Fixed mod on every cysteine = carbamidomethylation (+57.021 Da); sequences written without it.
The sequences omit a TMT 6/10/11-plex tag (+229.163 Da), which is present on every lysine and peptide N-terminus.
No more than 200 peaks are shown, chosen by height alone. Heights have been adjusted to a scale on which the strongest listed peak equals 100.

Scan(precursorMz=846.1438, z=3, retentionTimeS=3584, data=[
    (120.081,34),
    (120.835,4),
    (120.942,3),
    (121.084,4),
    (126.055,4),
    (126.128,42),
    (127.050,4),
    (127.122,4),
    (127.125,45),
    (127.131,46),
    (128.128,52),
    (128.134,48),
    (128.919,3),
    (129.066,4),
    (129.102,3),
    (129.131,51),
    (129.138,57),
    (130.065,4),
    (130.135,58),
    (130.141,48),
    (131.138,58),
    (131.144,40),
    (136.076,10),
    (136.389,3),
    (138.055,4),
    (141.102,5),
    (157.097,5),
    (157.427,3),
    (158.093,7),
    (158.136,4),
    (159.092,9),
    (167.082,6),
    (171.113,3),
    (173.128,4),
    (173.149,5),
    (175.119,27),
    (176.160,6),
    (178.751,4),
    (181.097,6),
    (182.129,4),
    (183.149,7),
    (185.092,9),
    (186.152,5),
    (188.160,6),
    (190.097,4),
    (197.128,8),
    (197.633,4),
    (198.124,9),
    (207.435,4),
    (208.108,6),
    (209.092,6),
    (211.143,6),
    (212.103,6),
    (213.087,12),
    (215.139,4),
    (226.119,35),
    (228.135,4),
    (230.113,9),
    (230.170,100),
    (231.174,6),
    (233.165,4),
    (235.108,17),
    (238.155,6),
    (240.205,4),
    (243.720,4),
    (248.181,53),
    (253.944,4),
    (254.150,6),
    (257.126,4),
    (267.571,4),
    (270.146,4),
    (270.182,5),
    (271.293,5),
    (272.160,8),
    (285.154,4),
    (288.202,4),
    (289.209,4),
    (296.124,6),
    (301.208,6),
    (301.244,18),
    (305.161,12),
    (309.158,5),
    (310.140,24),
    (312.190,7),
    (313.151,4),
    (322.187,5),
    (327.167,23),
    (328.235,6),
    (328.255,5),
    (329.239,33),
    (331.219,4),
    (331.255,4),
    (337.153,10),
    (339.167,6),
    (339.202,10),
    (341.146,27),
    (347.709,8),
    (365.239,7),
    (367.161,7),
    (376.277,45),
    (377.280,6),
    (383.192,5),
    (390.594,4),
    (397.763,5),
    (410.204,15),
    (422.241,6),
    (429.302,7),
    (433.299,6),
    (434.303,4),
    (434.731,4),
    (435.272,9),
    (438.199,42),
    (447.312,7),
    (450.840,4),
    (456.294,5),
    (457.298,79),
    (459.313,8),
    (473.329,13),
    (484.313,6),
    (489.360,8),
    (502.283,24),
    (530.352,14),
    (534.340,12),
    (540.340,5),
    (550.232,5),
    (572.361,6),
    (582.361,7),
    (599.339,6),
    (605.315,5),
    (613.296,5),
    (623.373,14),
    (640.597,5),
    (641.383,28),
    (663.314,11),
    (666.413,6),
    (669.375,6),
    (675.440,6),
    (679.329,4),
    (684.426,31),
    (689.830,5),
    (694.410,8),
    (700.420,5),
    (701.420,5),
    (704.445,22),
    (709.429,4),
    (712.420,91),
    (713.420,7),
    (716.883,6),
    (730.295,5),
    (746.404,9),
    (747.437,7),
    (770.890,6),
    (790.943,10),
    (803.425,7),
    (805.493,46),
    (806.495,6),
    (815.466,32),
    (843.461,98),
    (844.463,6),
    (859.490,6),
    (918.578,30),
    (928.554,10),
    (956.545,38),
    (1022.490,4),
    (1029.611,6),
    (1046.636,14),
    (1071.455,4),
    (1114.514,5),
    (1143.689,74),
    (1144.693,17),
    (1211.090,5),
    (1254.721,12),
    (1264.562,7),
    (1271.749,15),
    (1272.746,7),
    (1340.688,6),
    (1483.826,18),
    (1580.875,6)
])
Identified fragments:
175.12,y1
322.19,y2
435.27,y3
534.34,y4
704.45,y6
805.49,y7
918.58,y8
1046.64,y9
1143.69,y10
1271.75,y11
1483.83,y13
1580.88,y14
790.94,y14²⁺
329.24,b1
457.30,b2
641.38,b4
712.42,b5
843.46,b6
956.55,b7
158.09,y1-NH3
305.16,y2-NH3
1029.61,y9-NH3
1254.72,y11-NH3
623.37,b4-H2O
694.41,b5-H2O
301.24,a1
429.30,a2
684.43,a5
815.47,a6
928.55,a7
157.10,PS-CO internal
167.08,PS-H2O internal
171.11,GL internal
183.15,LP-CO internal
185.09,PS internal
197.13,IT-H2O internal
198.12,QP-CO internal
211.14,LP internal
213.09,PD internal
215.14,IT internal
226.12,QP internal
254.15,ITG-H2O internal
270.18,GLV internal
272.16,ITG internal
310.14,PPD internal
313.15,QPS internal
339.20,PQI internal
341.15,PDQ internal
438.20,PPDQ internal
663.31,PPDQPQ internal
120.08,immonium F
230.17,intact tag
126.13,reporter
127.12,reporter
127.13,reporter
127.13,reporter
128.13,reporter
128.13,reporter
129.13,reporter
129.14,reporter
130.14,reporter
130.14,reporter
131.14,reporter
131.14,reporter
121.08,immonium F M+1
231.17,intact tag M+1
713.42,b5 M+1
806.50,y7 M+1
844.46,b6 M+1
1144.69,y10 M+1
1272.75,y11 M+1
Likeliest peptide: VQPSAMLPPDQPQITGLVLFR
Probability correct: 99%
Modified residues: only the fixed ones
Molecular formula: C113[13C]4H191N28[15N]O31S
Calculated monoisotopic mass: 2535.4086 Da
Mass error: +0.4 ppm
Cleavages seen: 17 of 20
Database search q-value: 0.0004
Precursor neutral mass: 2535.410 Da
Order not shown by the fragments: P3-S4, P9-D10, G16-L17

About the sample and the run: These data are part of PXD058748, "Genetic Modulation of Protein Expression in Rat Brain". Organism(s): Rattus norvegicus. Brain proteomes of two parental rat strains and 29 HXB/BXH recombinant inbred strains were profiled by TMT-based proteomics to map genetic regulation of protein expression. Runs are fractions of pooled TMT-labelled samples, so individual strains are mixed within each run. The sample: material: whole brain. Proteins were proteolysed with trypsin. Data were collected with HCD fragmentation on Orbitrap Fusion.